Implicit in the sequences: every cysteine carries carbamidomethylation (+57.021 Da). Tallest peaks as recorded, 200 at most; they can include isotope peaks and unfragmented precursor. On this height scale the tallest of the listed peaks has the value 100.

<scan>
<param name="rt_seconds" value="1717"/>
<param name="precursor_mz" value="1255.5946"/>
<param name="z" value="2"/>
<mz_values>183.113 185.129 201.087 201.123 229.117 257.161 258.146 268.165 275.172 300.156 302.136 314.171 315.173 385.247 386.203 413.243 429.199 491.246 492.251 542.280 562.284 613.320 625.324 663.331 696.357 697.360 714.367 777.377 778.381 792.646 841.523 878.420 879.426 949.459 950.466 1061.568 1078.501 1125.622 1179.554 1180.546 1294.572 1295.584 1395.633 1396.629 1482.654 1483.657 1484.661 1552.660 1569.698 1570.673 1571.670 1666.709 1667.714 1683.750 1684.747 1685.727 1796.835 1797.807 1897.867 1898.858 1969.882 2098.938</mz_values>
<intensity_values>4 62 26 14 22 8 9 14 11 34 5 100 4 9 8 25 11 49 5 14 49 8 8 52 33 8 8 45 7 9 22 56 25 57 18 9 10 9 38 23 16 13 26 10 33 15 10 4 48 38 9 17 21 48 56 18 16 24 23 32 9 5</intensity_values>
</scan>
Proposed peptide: LAEVEATLNSSTDTEATNTASEQK
P(correct): 99%
Modifications: none
Molecular formula: C101H168N28O46
Theoretical neutral mass: 2509.1668 Da
Precursor error: +3.1 ppm
Matched intensity: 86%
Cleavages seen: 20 of 23
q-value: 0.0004
From protein: CS domain-containing protein (LMXM_28_2170, E9B038)
Organism: Leishmania mexicana
Fragment annotation: b2 (185.129) | internal AE (201.087) | internal EV-CO (201.123) | internal EV (229.117) | y2-H2O (257.161) | y2-NH3 (258.146) | y2 (275.172) | internal AEV (300.156) | internal EAT (302.136) | b3 (314.171) | b3 isotope (315.173) | a4 (385.247) | y3-H2O (386.203) | b4 (413.243) | internal AEVE (429.199) | y4 (491.246) | y4 isotope (492.251) | b5 (542.280) | y5 (562.284) | b6 (613.320) | y6 (663.331) | b7-H2O (696.357) | b7-H2O isotope (697.360) | b7 (714.367) | y7 (777.377) | y7 isotope (778.381) | y8 (878.420) | y8 isotope (879.426) | y9 (949.459) | y9 isotope (950.466) | y10 (1078.501) | y11 (1179.554) | y12 (1294.572) | y12 isotope (1295.584) | y13 (1395.633) | y13 isotope (1396.629) | y14 (1482.654) | y14 isotope (1483.657) | y14 2nd isotope (1484.661) | y15-NH3 (1552.660) | y15 (1569.698) | y16-NH3 (1666.709) | y16-NH3 isotope (1667.714) | y16 (1683.750) | y16 isotope (1684.747) | y17 (1796.835) | y18 (1897.867) | y18 isotope (1898.858)

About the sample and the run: The sample was taken from Leishmania mexicana MHOM/GT/2001/U1103. Recorded for this sample: run type: fraction series; time: promastigote stage; material: deflagellated cell bodies; extract: detergent-soluble (1% octylglucoside supernatant); fraction: gel slice 3. Protease used: trypsin. The mass spectrometer was Q Exactive.